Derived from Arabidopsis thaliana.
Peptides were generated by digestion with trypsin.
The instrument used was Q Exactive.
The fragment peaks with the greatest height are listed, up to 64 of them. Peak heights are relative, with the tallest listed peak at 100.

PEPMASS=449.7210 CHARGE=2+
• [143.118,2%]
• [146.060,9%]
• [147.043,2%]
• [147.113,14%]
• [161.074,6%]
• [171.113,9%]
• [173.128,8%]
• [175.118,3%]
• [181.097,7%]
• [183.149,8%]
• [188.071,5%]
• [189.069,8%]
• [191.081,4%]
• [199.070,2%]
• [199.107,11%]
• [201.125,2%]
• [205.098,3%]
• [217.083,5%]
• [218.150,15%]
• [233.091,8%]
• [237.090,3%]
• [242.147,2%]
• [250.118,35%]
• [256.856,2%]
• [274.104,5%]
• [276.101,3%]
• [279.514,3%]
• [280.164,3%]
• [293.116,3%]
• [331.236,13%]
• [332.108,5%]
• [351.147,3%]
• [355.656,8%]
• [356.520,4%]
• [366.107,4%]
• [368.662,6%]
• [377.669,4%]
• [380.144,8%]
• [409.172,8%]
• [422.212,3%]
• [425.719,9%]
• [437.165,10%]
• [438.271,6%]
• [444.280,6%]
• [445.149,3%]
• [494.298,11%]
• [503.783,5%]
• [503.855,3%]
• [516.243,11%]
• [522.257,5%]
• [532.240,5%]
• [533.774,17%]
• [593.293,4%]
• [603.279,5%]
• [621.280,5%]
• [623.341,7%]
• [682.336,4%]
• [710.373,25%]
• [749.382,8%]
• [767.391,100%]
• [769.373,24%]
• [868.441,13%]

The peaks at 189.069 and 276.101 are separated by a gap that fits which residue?
A residue mass of 87.032, that of serine (S), matches the observed gap of 87.032.

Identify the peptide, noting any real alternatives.
1) MGSEYLAK (0.99)

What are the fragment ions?
147.113 is y_1; 161.074 is a_2; 189.069 is b_2; 201.125 is y_2-NH3; 218.150 is y_2; 274.104 is GSE internal; 276.101 is b_3; 331.236 is y_3; 380.144 is SEY internal; 437.165 is GSEY internal; 494.298 is y_4; 623.341 is y_5; 710.373 is y_6; 749.382 is y_7-H2O; 767.391 is y_7
Likely also present: NYPTVSEDYKK (3+, m/z 448.55): 438.271 is y_3; 682.336 is y_5; 769.373 is y_6; 868.441 is y_7